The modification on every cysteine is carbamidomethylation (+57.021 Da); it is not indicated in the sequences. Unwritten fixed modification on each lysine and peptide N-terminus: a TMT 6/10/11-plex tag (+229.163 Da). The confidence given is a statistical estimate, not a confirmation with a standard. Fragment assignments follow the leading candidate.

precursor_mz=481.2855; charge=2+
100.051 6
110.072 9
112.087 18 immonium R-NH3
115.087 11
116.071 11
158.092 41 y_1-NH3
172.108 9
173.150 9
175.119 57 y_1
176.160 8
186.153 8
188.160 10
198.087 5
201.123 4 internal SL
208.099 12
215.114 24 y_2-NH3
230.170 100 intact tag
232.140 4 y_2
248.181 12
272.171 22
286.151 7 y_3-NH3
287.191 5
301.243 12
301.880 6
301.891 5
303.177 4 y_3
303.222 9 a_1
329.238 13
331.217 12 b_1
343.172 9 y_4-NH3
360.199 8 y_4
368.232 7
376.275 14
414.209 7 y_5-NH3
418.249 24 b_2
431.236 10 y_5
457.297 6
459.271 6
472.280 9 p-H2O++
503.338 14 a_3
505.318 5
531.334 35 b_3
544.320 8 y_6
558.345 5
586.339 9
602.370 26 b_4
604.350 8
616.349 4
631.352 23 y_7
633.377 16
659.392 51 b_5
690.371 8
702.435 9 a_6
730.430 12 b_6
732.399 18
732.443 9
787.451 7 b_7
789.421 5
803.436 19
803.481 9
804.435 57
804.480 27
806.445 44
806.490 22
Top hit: TSLAGAGR [high]
Modifications: only the fixed ones | Chemical formula: C37[13C]4H73N12[15N]O13 | Mass error: +0.9 ppm | Intensity explained: 53% | Cleavages seen: 7 of 7 | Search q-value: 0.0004 | Source protein: Myosin-binding protein C, cardiac-type (Mybpc3, O70468) | Species: Mus musculus | Neutral mass: 960.556 Da | Order taken from the database: none

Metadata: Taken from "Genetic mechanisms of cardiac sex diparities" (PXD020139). Taxonomy: Mus musculus. The sample: material: heart; mixed conditions: sexes and strains or genotypes in one TMT set; fraction: 3. The protease used was trypsin. These are HCD spectra acquired on Q Exactive HF.